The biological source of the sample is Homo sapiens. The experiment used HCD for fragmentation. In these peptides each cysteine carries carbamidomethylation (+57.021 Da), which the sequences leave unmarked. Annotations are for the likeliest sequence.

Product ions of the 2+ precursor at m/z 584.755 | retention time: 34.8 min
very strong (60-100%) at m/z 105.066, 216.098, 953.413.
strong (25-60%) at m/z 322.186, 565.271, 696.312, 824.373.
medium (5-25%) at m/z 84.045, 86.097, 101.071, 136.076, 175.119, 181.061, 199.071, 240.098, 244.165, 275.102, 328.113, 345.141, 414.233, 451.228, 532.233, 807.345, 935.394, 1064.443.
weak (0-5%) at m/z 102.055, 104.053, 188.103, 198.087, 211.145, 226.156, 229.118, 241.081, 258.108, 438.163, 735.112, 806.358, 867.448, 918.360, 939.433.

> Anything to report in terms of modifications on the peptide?
Nope.

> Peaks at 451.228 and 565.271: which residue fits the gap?
A residue mass of 114.043, that of asparagine (N), matches the observed gap of 114.043.

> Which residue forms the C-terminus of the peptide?
Arginine (R).

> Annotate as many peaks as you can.
m/z 175.119: y1
m/z 322.186: y2
m/z 451.228: y3
m/z 565.271: y4
m/z 696.312: y5
m/z 824.373: y6
m/z 953.413: y7
m/z 216.098: b2
m/z 345.141: b3
m/z 806.358: y6-H2O
m/z 807.345: y6-NH3
m/z 935.394: y7-H2O
m/z 1064.443: y8-NH3
m/z 532.233: y8-H2O 2+
m/z 198.087: b2-H2O
m/z 199.071: b2-NH3
m/z 328.113: b3-NH3
m/z 188.103: a2
m/z 240.098: int. QE-H2O
m/z 258.108: int. QE
m/z 84.045: imm E-H2O
m/z 101.071: imm Q
m/z 102.055: imm E
m/z 104.053: imm M

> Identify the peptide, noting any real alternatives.
1) SQEQMNEFR, 0.99

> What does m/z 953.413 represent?
The ion y7 gives the peak at m/z 953.413; it corresponds to the last 7 residues (EQMNEFR), charge 1+.

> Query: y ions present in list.
y1, y2, y3, y4, y5, y6 and y7.

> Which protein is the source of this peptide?
Alpha-actinin-1 (ACTN1, P12814), residues 744 to 752.

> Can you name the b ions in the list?
b2 and b3.